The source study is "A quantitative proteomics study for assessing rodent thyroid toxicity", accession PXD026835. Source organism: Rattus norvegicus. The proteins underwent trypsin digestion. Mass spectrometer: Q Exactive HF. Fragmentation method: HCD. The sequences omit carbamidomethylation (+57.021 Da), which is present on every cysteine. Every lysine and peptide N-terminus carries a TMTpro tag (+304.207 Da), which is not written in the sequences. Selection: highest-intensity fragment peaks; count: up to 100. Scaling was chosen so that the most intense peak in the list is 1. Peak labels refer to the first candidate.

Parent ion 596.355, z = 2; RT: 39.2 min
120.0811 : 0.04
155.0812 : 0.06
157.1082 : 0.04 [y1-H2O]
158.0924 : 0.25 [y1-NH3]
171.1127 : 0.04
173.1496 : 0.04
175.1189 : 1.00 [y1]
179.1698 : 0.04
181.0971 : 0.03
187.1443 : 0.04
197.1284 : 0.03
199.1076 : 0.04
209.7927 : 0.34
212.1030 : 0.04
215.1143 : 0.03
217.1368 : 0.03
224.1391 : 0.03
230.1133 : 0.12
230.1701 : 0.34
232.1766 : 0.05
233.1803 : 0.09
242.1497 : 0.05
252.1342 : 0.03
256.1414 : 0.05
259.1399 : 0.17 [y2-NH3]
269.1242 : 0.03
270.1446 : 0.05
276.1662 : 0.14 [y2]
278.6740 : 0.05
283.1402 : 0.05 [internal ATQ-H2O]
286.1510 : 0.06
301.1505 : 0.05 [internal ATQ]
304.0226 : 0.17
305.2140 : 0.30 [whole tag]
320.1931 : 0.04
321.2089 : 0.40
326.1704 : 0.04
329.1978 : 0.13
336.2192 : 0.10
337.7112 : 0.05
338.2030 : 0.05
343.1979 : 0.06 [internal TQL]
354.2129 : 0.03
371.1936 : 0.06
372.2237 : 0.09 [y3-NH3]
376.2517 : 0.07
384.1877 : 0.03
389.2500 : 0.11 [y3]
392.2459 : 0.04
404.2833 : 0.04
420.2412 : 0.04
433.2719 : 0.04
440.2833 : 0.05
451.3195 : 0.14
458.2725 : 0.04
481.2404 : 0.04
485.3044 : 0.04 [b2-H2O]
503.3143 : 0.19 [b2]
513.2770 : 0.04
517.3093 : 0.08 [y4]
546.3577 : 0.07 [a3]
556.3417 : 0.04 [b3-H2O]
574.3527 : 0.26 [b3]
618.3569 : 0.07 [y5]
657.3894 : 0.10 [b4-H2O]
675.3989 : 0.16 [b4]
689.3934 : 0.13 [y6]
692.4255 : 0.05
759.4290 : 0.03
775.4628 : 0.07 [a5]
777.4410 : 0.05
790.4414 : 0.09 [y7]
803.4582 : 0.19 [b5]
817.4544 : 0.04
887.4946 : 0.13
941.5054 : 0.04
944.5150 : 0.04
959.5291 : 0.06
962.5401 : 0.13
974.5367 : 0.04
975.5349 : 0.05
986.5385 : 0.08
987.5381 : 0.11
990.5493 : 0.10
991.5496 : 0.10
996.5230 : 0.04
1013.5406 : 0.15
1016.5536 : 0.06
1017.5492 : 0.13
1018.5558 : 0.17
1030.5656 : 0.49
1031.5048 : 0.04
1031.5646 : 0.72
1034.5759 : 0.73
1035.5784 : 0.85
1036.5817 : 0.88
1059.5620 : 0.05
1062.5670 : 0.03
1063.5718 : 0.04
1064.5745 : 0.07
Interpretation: PTATQLTR
Estimated probability: 0.99
PTMs: only the fixed ones
Calculated monoisotopic mass: 1190.6944 Da
Protein: Mitochondrial glutamate carrier 1 (Slc25a22, A0A0G2K5L2)
Precursor neutral mass: 1190.695 Da
Order taken from the database: none